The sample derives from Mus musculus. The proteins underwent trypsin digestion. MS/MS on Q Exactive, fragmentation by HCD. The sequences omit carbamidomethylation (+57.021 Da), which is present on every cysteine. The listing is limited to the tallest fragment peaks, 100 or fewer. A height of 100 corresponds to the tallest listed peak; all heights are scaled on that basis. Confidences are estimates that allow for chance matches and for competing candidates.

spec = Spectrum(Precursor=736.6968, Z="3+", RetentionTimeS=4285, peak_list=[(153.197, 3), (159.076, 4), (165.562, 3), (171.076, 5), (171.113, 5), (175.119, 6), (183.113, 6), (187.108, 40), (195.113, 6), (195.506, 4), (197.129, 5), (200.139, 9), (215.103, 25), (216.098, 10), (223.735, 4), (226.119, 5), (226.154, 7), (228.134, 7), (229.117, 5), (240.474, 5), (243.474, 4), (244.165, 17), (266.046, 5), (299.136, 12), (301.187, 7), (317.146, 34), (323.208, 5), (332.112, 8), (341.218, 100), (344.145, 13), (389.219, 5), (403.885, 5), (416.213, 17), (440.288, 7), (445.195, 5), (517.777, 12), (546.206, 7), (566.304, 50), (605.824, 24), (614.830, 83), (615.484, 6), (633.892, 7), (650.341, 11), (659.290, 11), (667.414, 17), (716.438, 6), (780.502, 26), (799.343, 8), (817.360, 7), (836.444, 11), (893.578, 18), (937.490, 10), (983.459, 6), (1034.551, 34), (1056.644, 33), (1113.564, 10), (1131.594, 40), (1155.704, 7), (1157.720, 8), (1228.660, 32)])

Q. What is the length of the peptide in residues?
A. It contains 21 residues.

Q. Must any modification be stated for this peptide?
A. No modifications to list.

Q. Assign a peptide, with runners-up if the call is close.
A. DVESDLASYPPPTVSSSLTSR
Certainty: very high, 99%

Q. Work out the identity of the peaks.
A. 175.119 y1; 650.341 y6; 836.444 y8; 937.490 y9; 1034.551 y10; 517.777 y10++; 1131.594 y11; 566.304 y11++; 1228.660 y12; 614.830 y12++; 215.103 b2; 344.145 b3; 546.206 b5; 659.290 b6; 817.360 b8; 605.824 y12-H2O++; 799.343 b8-H2O; 187.108 a2; 159.076 int(AS); 195.113 int(PP); 229.117 int(VE); 445.195 int(ESDL)
Looks chimeric with: TSQVYLIVQVPPK/2 at m/z 736.43, with 244.165 y2; 317.146 b3; 341.218 y3; 416.213 b4; 440.288 y4; 667.414 y6; 780.502 y7; 893.578 y8; 1056.644 y9